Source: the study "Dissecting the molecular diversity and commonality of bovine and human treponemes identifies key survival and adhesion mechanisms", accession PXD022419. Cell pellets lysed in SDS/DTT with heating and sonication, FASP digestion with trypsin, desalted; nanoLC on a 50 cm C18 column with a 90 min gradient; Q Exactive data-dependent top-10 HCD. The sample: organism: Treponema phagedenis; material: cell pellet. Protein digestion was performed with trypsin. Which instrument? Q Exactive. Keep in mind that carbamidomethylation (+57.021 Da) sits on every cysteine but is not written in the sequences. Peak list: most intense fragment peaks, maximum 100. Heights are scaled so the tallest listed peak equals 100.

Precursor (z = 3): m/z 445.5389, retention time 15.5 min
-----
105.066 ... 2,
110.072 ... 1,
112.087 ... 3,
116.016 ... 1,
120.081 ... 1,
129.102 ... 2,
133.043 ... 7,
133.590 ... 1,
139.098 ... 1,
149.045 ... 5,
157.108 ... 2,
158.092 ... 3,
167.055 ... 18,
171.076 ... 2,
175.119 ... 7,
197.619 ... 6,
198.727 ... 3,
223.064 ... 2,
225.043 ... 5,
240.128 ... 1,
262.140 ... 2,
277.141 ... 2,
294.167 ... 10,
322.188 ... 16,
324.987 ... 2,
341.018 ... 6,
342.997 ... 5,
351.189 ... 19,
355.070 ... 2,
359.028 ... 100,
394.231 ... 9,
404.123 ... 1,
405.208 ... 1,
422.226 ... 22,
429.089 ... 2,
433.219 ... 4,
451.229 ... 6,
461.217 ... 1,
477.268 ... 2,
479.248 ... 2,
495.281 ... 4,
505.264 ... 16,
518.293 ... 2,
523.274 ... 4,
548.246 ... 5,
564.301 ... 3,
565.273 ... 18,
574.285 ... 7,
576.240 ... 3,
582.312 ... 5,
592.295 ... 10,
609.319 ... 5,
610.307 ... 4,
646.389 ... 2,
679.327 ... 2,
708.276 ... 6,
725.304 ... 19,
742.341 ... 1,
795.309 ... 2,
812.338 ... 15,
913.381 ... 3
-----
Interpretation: RHGATSCNEFR 0.99
Formula: C53H83N21O18S; Monoisotopic mass: 1333.5946 Da; Error: +0.2 ppm; Cleavages seen: 9 of 10; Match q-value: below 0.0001; Stretches of unproven order: R1-H2
Labelled peaks:
ion	m/z
immonium H	110.07
immonium R-NH3	112.09
immonium F	120.08
immonium C(cam)	133.04
y1-H2O	157.11
y1-NH3	158.09
y1	175.12
b5^2	262.14
b2-NH3	277.14
b2	294.17
y2	322.19
b3	351.19
a4	394.23
int(CNE)	404.12
b4	422.23
y3-H2O	433.22
y3	451.23
a5	495.28
b5-H2O	505.26
b5	523.27
y4-NH3	548.25
y4	565.27
a6	582.31
b6-H2O	592.30
b6	610.31
y5-NH3	708.28
y5	725.30
y6-NH3	795.31
y6	812.34
y7	913.38